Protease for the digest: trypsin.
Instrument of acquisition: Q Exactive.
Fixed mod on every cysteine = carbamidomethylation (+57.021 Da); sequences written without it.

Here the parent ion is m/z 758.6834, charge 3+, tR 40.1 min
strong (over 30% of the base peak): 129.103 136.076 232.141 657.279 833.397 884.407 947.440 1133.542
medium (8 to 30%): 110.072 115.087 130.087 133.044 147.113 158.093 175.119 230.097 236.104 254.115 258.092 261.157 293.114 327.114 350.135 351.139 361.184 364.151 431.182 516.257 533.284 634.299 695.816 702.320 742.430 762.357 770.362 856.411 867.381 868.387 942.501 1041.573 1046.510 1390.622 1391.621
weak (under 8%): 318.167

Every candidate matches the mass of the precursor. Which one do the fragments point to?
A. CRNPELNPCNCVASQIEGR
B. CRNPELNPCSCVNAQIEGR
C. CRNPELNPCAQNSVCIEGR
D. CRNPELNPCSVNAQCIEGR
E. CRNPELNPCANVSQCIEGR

Candidate D. b and y ions matched in the spectrum: 10 for A, 11 for B, 11 for C, 15 for D and 12 for E.

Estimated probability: 99%
Fragment annotation:
175.119: y(1)
232.141: y(2)
361.184: y(3)
634.299: y(5)
762.357: y(6)
833.397: y(7)
947.440: y(8)
1046.510: y(9)
1133.542: y(10)
1390.622: y(12)
695.816: y(12)++
431.182: b(3)
657.279: b(5)
770.362: b(6)
884.407: b(7)
158.093: y(1)-NH3
867.381: b(7)-NH3
133.044: a(1)
856.411: a(7)
230.097: PC-CO internal
258.092: PC internal
1391.621: y(12) iso1